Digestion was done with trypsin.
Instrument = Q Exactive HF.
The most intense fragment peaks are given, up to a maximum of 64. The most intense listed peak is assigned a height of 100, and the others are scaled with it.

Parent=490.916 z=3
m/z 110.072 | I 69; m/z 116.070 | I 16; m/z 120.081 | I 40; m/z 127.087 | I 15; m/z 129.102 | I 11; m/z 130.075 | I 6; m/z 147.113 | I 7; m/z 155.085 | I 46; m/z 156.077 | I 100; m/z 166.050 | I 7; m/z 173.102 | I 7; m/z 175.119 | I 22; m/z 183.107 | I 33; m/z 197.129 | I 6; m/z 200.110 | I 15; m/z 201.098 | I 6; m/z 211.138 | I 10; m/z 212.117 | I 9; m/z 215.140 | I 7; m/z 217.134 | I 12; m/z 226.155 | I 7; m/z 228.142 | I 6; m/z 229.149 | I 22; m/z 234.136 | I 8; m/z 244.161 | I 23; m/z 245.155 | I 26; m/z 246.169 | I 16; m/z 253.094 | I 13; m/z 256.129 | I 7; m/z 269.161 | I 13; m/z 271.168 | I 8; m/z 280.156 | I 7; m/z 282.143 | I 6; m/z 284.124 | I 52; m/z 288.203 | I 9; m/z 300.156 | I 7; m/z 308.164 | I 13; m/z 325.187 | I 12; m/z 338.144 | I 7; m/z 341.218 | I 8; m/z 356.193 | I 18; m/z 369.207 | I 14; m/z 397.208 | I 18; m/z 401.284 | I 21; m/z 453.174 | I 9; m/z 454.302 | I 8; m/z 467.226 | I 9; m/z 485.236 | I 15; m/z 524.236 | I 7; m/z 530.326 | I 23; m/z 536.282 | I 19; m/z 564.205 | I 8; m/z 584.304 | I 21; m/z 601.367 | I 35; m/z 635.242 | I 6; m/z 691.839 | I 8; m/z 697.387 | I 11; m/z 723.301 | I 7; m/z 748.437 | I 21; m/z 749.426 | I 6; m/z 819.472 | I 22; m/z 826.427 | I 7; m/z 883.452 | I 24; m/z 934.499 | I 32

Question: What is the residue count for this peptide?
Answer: The peptide has 13 residues.

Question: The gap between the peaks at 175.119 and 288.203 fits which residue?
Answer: Spacing 113.084 -> leucine or isoleucine (L/I), residue mass 113.084.

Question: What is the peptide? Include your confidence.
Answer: AQAEHDAFAELLR - high, 99%

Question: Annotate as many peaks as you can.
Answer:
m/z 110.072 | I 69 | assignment H immonium; m/z 116.070 | I 16 | assignment none; m/z 120.081 | I 40 | assignment F immonium; m/z 127.087 | I 15 | assignment none; m/z 129.102 | I 11 | assignment none; m/z 130.075 | I 6 | assignment none; m/z 147.113 | I 7 | assignment none; m/z 155.085 | I 46 | assignment none; m/z 156.077 | I 100 | assignment none; m/z 166.050 | I 7 | assignment none; m/z 173.102 | I 7 | assignment none; m/z 175.119 | I 22 | assignment y1; m/z 183.107 | I 33 | assignment none; m/z 197.129 | I 6 | assignment none; m/z 200.110 | I 15 | assignment none; m/z 201.098 | I 6 | assignment none; m/z 211.138 | I 10 | assignment none; m/z 212.117 | I 9 | assignment none; m/z 215.140 | I 7 | assignment none; m/z 217.134 | I 12 | assignment none; m/z 226.155 | I 7 | assignment none; m/z 228.142 | I 6 | assignment none; m/z 229.149 | I 22 | assignment none; m/z 234.136 | I 8 | assignment none; m/z 244.161 | I 23 | assignment none; m/z 245.155 | I 26 | assignment none; m/z 246.169 | I 16 | assignment none; m/z 253.094 | I 13 | assignment none; m/z 256.129 | I 7 | assignment none; m/z 269.161 | I 13 | assignment none; m/z 271.168 | I 8 | assignment none; m/z 280.156 | I 7 | assignment none; m/z 282.143 | I 6 | assignment none; m/z 284.124 | I 52 | assignment none; m/z 288.203 | I 9 | assignment y2; m/z 300.156 | I 7 | assignment none; m/z 308.164 | I 13 | assignment none; m/z 325.187 | I 12 | assignment none; m/z 338.144 | I 7 | assignment internal AEH; m/z 341.218 | I 8 | assignment none; m/z 356.193 | I 18 | assignment none; m/z 369.207 | I 14 | assignment none; m/z 397.208 | I 18 | assignment none; m/z 401.284 | I 21 | assignment y3; m/z 453.174 | I 9 | assignment internal AEHD; m/z 454.302 | I 8 | assignment none; m/z 467.226 | I 9 | assignment none; m/z 485.236 | I 15 | assignment p-NH3+++; m/z 524.236 | I 7 | assignment none; m/z 530.326 | I 23 | assignment y4; m/z 536.282 | I 19 | assignment y9++; m/z 564.205 | I 8 | assignment none; m/z 584.304 | I 21 | assignment none; m/z 601.367 | I 35 | assignment y5; m/z 635.242 | I 6 | assignment b6-NH3; m/z 691.839 | I 8 | assignment y12-NH3++; m/z 697.387 | I 11 | assignment none; m/z 723.301 | I 7 | assignment b7; m/z 748.437 | I 21 | assignment y6; m/z 749.426 | I 6 | assignment none; m/z 819.472 | I 22 | assignment y7; m/z 826.427 | I 7 | assignment none; m/z 883.452 | I 24 | assignment none; m/z 934.499 | I 32 | assignment y8

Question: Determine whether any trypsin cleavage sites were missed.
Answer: Missed sites: 0.

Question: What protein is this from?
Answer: Arginine deiminase (arcA, Q93K67, Enterococcus faecalis), residues 48 to 60.